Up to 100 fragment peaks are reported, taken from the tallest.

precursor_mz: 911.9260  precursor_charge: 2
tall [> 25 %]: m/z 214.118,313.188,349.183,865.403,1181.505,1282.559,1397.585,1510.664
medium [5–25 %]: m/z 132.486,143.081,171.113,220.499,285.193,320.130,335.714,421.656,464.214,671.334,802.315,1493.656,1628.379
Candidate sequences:
#1 [Carbamyl]-VAVLDTSNDSSNLDSSR	good
Modifications: carbamylation on the N-terminus; Error: +1.9 ppm; Matched intensity: 89%; Protein match: Protein 4.1 homolog isoform X1 (LOC113494423, A0A7E5VJS5); Location: 495-511; Taxon: Trichoplusia ni; Order taken from the database: S7-D9, S10-L13, S15-R17
Explained peaks: 214.118 (b2), 1397.585 (y13), 313.188 (b3), 1181.505 (y11), 865.403 (y8), 1510.664 (y14), 1282.559 (y12), 349.183 (y3), 143.081 (b1), 1493.656 (y14-NH3), 285.193 (a3), 464.214 (y4), 171.113 (internal AV)

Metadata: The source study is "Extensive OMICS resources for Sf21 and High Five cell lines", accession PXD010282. The study covers Spodoptera frugiperda and Trichoplusia ni. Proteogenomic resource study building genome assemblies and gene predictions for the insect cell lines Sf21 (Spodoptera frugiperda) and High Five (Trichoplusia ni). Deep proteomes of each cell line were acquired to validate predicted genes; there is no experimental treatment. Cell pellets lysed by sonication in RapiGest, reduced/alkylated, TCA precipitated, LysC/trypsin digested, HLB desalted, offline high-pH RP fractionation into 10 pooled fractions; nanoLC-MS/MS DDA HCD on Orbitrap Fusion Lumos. Protease used: trypsin. The software merged each recognised isotope cluster into one peak at charge 1.